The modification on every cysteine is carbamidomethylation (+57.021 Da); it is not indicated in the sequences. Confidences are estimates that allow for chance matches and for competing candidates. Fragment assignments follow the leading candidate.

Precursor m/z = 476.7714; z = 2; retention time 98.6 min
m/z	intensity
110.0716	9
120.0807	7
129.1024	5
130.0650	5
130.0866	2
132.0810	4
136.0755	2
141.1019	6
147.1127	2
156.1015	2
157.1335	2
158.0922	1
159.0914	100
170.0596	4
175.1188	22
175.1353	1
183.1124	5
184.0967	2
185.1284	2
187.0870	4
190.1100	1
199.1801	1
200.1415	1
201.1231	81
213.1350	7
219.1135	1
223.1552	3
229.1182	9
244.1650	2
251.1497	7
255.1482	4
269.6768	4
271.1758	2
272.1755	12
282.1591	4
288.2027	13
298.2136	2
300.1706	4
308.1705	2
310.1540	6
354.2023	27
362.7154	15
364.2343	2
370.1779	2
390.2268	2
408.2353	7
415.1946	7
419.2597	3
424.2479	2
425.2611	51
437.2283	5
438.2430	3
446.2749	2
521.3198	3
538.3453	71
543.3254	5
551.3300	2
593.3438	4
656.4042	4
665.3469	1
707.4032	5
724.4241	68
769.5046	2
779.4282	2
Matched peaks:
  175.1188 y1 +R
  288.2027 y2 +I
  425.2611 y3 +H
  538.3453 y4 +L
  269.6768 y4 2+
  724.4241 y5 +W
  362.7154 y5 2+
  419.2597 y6 2+ +L
  229.1182 b2 +DL
  415.1946 b3 +W
  158.0922 y1-NH3
  271.1758 y2-NH3
  408.2353 y3-NH3
  521.3198 y4-NH3
  707.4032 y5-NH3
  354.2023 y5-NH3 2+
  201.1231 a2
  223.1552 int LH-CO
  251.1497 int LH
  272.1755 int LW-CO
  300.1706 int LW
  364.2343 int LHI
  437.2283 int WLH
  110.0716 immonium H
  159.0914 immonium W
Leading candidate: DLWLHIR
Confidence: 99%
Modified residues: none | Elemental formula: C45H69N13O10 | Monoisotopic mass: 951.5290 Da | Matched intensity: 82% | Bond coverage: 6 of 6 | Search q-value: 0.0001 | Source protein: Glutamyl aminopeptidase (Enpep, P16406) | Neutral mass: 951.528 Da | Residues the ladder does not order: none

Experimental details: Organism: Mus musculus. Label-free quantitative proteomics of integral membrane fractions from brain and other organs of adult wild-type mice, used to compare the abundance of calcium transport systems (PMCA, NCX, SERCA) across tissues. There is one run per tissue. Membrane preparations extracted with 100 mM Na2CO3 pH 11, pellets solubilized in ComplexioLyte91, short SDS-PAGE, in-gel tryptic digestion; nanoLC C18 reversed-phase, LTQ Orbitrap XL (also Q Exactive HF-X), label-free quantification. Experimental condition: genotype: wild type; material: intestine; extract: integral membrane fraction (carbonate-extracted); time: adult. The peptides result from digestion with trypsin.